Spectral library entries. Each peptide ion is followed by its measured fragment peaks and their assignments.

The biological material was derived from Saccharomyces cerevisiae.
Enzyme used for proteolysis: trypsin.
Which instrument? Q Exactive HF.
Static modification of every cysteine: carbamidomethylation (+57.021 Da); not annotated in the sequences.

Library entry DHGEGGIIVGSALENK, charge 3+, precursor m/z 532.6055
110.072 -> 13 immonium H
119.049 -> 2
120.081 -> 14
129.102 -> 41 y_1-H2O
132.102 -> 5
136.076 -> 27
141.102 -> 2
143.118 -> 3
145.097 -> 10
147.113 -> 17 y_1
153.066 -> 2
157.133 -> 18
166.086 -> 2
169.097 -> 2
171.076 -> 5
173.092 -> 17
181.061 -> 2
183.149 -> 4
185.165 -> 14 internal-IV-CO
195.088 -> 7 internal-HG
198.087 -> 24 internal-GSA-H2O
201.123 -> 38
209.092 -> 7
213.160 -> 5 internal-IV
215.139 -> 8 internal-LE-CO
216.098 -> 15 internal-GSA
219.134 -> 3
224.103 -> 2
225.098 -> 8 a_2
226.118 -> 22
229.119 -> 9
235.082 -> 2 b_2-H2O
236.066 -> 11
239.095 -> 7
243.134 -> 11 internal-LE
244.128 -> 18 y_2-NH3
253.093 -> 52 b_2
256.146 -> 2
261.155 -> 41 y_2
265.093 -> 2
270.108 -> 2
272.160 -> 6 internal-SAL
284.160 -> 5
288.119 -> 78
292.103 -> 2 b_3-H2O
297.157 -> 2
300.155 -> 3
301.187 -> 8
310.114 -> 14 b_3
314.208 -> 2
315.166 -> 2 internal-VGSA
321.155 -> 4
324.130 -> 2 internal-HGE
329.182 -> 8 internal-GSAL
337.150 -> 8
355.161 -> 6
358.159 -> 2
372.187 -> 25 y_3-H2O
383.192 -> 2
386.202 -> 2
390.198 -> 12 y_3
401.204 -> 6 internal-SALE
411.160 -> 2 a_4
414.198 -> 2
421.146 -> 2 b_4-H2O
426.200 -> 2
438.172 -> 3
439.157 -> 15 b_4
458.223 -> 6
466.167 -> 3
472.276 -> 2
478.168 -> 2 b_5-H2O
496.179 -> 4 b_5
503.282 -> 19 y_4
518.163 -> 7
523.259 -> 2
525.203 -> 10 a_6
535.190 -> 15 b_6-H2O
543.251 -> 10
553.200 -> 81 b_6
557.290 -> 3 y_5-NH3
574.318 -> 12 y_5
579.248 -> 2
593.308 -> 6
603.253 -> 2
620.278 -> 9
631.246 -> 2
638.288 -> 57 a_7
648.272 -> 13 b_7-H2O
656.336 -> 3
661.353 -> 9 y_6
664.342 -> 3
666.284 -> 100 b_7
700.361 -> 6 y_7-H2O
718.372 -> 36 y_7
751.371 -> 5 a_8
761.356 -> 5 b_8-H2O
779.367 -> 28 b_8
799.429 -> 2 y_8-H2O
817.441 -> 19 y_8
Probability correct: 99%

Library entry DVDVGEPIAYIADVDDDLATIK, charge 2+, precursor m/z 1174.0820
169.097 -> 9
183.149 -> 52 internal-PI-CO
187.108 -> 82 a_2
201.124 -> 10
211.144 -> 45 internal-PI
215.103 -> 68 b_2
230.231 -> 9
234.373 -> 8
245.077 -> 8
252.406 -> 7
260.197 -> 12 y_2
272.124 -> 8 internal-DVG
282.181 -> 46 internal-PIA
300.155 -> 10 internal-IAD
302.098 -> 11
330.129 -> 100 b_3
348.192 -> 9 internal-IAY
353.290 -> 8
361.246 -> 9 y_3
383.583 -> 10
397.208 -> 9 internal-GEPI
401.167 -> 17 internal-DVGE
402.169 -> 45
417.249 -> 34
422.239 -> 8
432.281 -> 17 y_4
445.245 -> 34 internal-PIAY
486.219 -> 8 b_5
515.253 -> 39
545.365 -> 12 y_5
660.391 -> 14 y_6
692.551 -> 7
744.306 -> 14
890.442 -> 10 y_8
989.514 -> 17 y_9
1052.337 -> 10
1104.543 -> 10 y_10
1105.544 -> 12 y_10 isotope
1288.664 -> 10 y_12
1732.904 -> 9 y_16
Probability correct: 99%

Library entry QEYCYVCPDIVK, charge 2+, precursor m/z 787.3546
110.072 -> 9
113.530 -> 2
119.050 -> 3
120.081 -> 9
123.913 -> 2
129.102 -> 18 y_1-H2O
133.043 -> 32 immonium C(cam)
136.076 -> 100 immonium Y
143.118 -> 2
147.113 -> 26 y_1
151.142 -> 2
157.134 -> 3
163.683 -> 2
167.081 -> 10
169.134 -> 24
173.128 -> 3
181.097 -> 18
185.165 -> 9
195.076 -> 22
197.128 -> 34
200.103 -> 3
201.123 -> 5
205.097 -> 2
207.113 -> 8
212.103 -> 21
213.087 -> 46
221.129 -> 3
226.082 -> 4
230.113 -> 27 a_2
233.092 -> 13
240.097 -> 28 b_2-H2O
243.134 -> 3
244.092 -> 4
246.181 -> 13 y_2
251.101 -> 2
258.108 -> 16 b_2
263.139 -> 5
285.134 -> 3
286.139 -> 4
296.106 -> 22
302.785 -> 3
310.213 -> 4
323.044 -> 2
324.101 -> 25
326.171 -> 39 internal-PDI
331.234 -> 3
339.066 -> 2
341.109 -> 3
345.158 -> 2
358.141 -> 4
359.265 -> 12 y_3
373.117 -> 36 internal-CPD
376.128 -> 4
381.253 -> 3
397.244 -> 8
403.161 -> 9 b_3-H2O
404.145 -> 9 b_3-NH3
418.266 -> 3
421.171 -> 14 b_3
423.170 -> 15 internal-CYV
458.206 -> 18
468.191 -> 2
468.829 -> 2
472.184 -> 10 internal-VCPD
473.164 -> 17
486.201 -> 19 internal-CPDI
536.178 -> 3
555.977 -> 2
557.277 -> 5
563.193 -> 4 b_4-H2O
566.176 -> 2
571.345 -> 45 y_5
585.272 -> 10
635.246 -> 5
698.267 -> 4
714.349 -> 2 y_6-NH3
726.254 -> 10 b_5-H2O
731.377 -> 21 y_6
825.323 -> 10 b_6-H2O
830.446 -> 14 y_7
894.344 -> 4
921.475 -> 3
976.459 -> 11
993.502 -> 10 y_8
1153.540 -> 5 y_9
1197.432 -> 12 b_9-H2O
1290.004 -> 3
1347.888 -> 2
1521.365 -> 2
1608.511 -> 2
Probability correct: 99%

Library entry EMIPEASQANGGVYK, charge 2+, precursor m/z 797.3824
110.071 -> 26
115.390 -> 5
120.081 -> 12
129.102 -> 39 y_1-H2O
136.076 -> 47 immonium Y
140.288 -> 6
142.907 -> 6
147.113 -> 28 y_1
155.082 -> 7
159.112 -> 6
167.081 -> 42
171.113 -> 9
175.119 -> 33
181.097 -> 8
185.092 -> 69
197.128 -> 6
199.108 -> 58
212.103 -> 9
213.159 -> 13
216.098 -> 10
221.129 -> 6
226.081 -> 7
227.103 -> 71
231.115 -> 6
233.095 -> 100 a_2
243.080 -> 8 b_2-H2O
261.090 -> 58 b_2
268.129 -> 10
284.124 -> 7
298.139 -> 35 internal-PEA
310.176 -> 27 y_2
340.186 -> 25 internal-IPE
349.186 -> 7
365.152 -> 8
381.251 -> 5
386.213 -> 10
439.254 -> 9
466.265 -> 7 y_4
487.258 -> 6
512.281 -> 6
523.286 -> 23 y_5
529.310 -> 6
552.342 -> 6
566.329 -> 6
582.226 -> 8
585.359 -> 11
597.261 -> 7
609.338 -> 11
626.362 -> 70
637.329 -> 8 y_6
708.364 -> 12 y_7
812.462 -> 20
896.384 -> 23
923.457 -> 23 y_9
994.487 -> 23 y_10
999.548 -> 7
1026.590 -> 7
1107.520 -> 6
1123.533 -> 12 y_11
1220.590 -> 7 y_12
1221.594 -> 20
1323.594 -> 6
1640.643 -> 6
Probability correct: 99%

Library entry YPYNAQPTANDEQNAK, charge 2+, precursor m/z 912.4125
128.490 -> 6
129.102 -> 14 y_1-H2O
134.896 -> 6
136.076 -> 100 immonium Y
158.092 -> 7
218.150 -> 12 y_2
229.917 -> 7
233.128 -> 77 a_2
261.123 -> 67 b_2
269.081 -> 10
278.113 -> 29 internal-YN
314.146 -> 26 internal-NAQ
320.174 -> 7
332.192 -> 14 y_3
353.146 -> 11
364.814 -> 7
375.166 -> 73 internal-PYN
401.184 -> 7
406.177 -> 13 b_3-H2O
424.185 -> 8 b_3
425.215 -> 8
443.224 -> 11 y_4-NH3
446.203 -> 40 internal-PYNA
460.182 -> 9
463.230 -> 13
477.208 -> 8 internal-YNAQ
493.209 -> 8
499.215 -> 15 internal-PTAND
521.203 -> 13 b_4-NH3
538.230 -> 13 b_4
557.236 -> 10
564.246 -> 11
581.270 -> 10 a_5
589.294 -> 12 y_5
609.267 -> 17 b_5
626.294 -> 12
667.475 -> 9
684.272 -> 7
704.322 -> 10 y_6
709.045 -> 7
818.362 -> 13 y_7
889.403 -> 8 y_8
1005.169 -> 7
1070.474 -> 9 y_10-NH3
1087.499 -> 71 y_10
1198.548 -> 11
Probability correct: 99%

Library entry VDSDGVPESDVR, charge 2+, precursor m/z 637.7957
88.040 -> 2 immonium D
95.142 -> 1
101.071 -> 3
110.072 -> 8
113.071 -> 1
117.940 -> 1
120.081 -> 8
126.128 -> 3
129.102 -> 21
134.699 -> 1
136.076 -> 6
141.102 -> 2
143.118 -> 6
147.113 -> 6
150.828 -> 1
151.675 -> 1
157.134 -> 10
163.142 -> 1
166.307 -> 2
169.097 -> 11
173.128 -> 2
175.119 -> 25 y_1
185.128 -> 2
187.108 -> 11 a_2
197.128 -> 1 internal-VP
199.107 -> 3 internal-PE-CO
203.066 -> 18 internal-DS
212.103 -> 2
215.102 -> 18 b_2
221.128 -> 2
226.118 -> 3
227.102 -> 7 internal-PE
241.154 -> 2
242.149 -> 2
244.129 -> 5
256.093 -> 2
257.160 -> 7 y_2-NH3
260.088 -> 20 internal-SDG
265.118 -> 7
269.149 -> 7
272.124 -> 8 internal-DGV
274.187 -> 100 y_2
283.128 -> 2
290.161 -> 2
295.140 -> 3
300.082 -> 5 internal-DSD-H2O
308.172 -> 6
313.150 -> 7
318.093 -> 2 internal-DSD
322.187 -> 9
331.161 -> 3
341.144 -> 3
344.676 -> 1
353.145 -> 2
357.103 -> 6
369.141 -> 2
372.141 -> 1
375.114 -> 14 internal-DSDG
410.167 -> 3
419.151 -> 2
428.178 -> 8
429.160 -> 18 internal-PESD
438.163 -> 2
446.189 -> 6 a_5
453.196 -> 2
456.173 -> 5 b_5-H2O
459.217 -> 1 y_4-NH3
471.208 -> 2
474.183 -> 7 b_5
476.245 -> 15 y_4
500.232 -> 2
528.234 -> 5
545.251 -> 2
582.017 -> 1
605.291 -> 3 y_5
623.992 -> 2
684.333 -> 3 y_6-H2O
685.317 -> 8 y_6-NH3
702.341 -> 94 y_6
801.410 -> 2 y_7
858.429 -> 11 y_8
936.652 -> 1
987.980 -> 2
1060.487 -> 3 y_10
1217.415 -> 2
Probability correct: 99%